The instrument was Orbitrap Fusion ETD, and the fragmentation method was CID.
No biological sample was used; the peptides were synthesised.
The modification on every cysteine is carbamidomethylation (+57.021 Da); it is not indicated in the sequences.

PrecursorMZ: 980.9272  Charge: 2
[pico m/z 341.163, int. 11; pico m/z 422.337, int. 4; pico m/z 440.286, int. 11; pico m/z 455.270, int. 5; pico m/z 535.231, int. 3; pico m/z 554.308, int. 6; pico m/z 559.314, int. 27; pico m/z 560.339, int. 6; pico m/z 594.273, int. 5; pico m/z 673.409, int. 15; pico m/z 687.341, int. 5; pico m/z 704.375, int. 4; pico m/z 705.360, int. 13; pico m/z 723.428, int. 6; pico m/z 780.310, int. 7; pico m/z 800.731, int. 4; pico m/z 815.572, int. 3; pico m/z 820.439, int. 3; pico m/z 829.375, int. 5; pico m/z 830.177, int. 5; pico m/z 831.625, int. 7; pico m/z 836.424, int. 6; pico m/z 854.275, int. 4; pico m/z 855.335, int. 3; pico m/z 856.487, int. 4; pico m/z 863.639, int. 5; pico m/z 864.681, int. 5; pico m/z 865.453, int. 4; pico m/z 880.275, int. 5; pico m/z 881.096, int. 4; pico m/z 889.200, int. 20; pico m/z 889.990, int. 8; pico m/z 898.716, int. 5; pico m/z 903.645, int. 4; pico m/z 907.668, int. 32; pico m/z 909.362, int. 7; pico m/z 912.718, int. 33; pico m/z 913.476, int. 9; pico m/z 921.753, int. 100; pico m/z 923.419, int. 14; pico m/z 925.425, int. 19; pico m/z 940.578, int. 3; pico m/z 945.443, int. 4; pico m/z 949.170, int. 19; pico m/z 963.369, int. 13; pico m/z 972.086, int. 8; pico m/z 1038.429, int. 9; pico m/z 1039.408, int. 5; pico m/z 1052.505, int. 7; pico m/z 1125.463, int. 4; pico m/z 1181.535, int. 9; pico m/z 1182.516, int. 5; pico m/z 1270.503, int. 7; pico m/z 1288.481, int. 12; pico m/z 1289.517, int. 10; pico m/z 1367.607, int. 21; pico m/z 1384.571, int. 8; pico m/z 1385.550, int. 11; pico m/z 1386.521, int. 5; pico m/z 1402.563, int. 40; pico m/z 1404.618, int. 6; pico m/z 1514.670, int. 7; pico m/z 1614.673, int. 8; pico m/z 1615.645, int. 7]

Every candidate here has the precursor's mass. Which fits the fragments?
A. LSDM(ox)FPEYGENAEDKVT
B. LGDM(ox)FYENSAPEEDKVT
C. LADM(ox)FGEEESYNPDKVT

Candidate C, LADM(ox)FGEEESYNPDKVT.

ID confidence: high, 99%
What each peak is: 559.314 is y5, 594.273 is b5, 780.310 is b7, 836.424 is y7, 909.362 is b8, 1038.429 is b9, 1052.505 is y9, 1125.463 is b10, 1181.535 is y10, 1270.503 is b11-H2O, 1288.481 is b11, 1367.607 is y12, 1384.571 is b12-H2O, 1385.550 is b12-NH3, 1402.563 is b12, 1514.670 is y13